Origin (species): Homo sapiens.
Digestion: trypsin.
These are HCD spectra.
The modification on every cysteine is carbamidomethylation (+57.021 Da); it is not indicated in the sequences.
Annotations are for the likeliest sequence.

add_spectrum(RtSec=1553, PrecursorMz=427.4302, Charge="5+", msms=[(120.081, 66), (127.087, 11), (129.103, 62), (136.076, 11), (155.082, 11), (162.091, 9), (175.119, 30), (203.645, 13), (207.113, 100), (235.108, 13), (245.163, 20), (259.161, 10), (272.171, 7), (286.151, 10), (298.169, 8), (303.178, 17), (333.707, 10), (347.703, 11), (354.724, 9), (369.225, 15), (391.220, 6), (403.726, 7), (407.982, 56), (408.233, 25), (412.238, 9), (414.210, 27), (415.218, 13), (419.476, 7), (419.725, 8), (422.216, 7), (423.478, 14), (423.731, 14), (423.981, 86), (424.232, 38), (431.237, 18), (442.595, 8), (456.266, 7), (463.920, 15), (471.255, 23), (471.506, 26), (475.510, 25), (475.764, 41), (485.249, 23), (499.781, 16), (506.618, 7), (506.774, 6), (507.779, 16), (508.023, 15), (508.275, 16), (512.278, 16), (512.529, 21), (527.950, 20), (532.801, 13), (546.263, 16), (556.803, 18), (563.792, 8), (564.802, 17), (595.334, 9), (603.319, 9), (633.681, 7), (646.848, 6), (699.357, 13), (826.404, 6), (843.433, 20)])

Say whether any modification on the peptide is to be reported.
No.

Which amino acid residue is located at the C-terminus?
R, that is, arginine.

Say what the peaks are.
207.113 = a2, 120.081 = F immonium, 175.119 = y1, 414.210 = y3-NH3, 843.433 = y7, 431.237 = y3, 303.178 = y2, 508.275 = b10 2+, 546.263 = y4, 415.218 = b8 2+, 235.108 = b2, 286.151 = y2-NH3, 603.319 = y10 2+, 633.681 = y17 3+, 422.216 = y7 2+, 826.404 = y7-NH3

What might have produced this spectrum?
SFSGKKGHVSFKPSLDQQR
Certainty: 99%

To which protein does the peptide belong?
Inter-alpha-trypsin inhibitor heavy chain H3 (ITIH3, Q06033), residues 216 to 234.

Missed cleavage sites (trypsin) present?
The enzyme failed to cut after K5 and K6, giving a count of 2.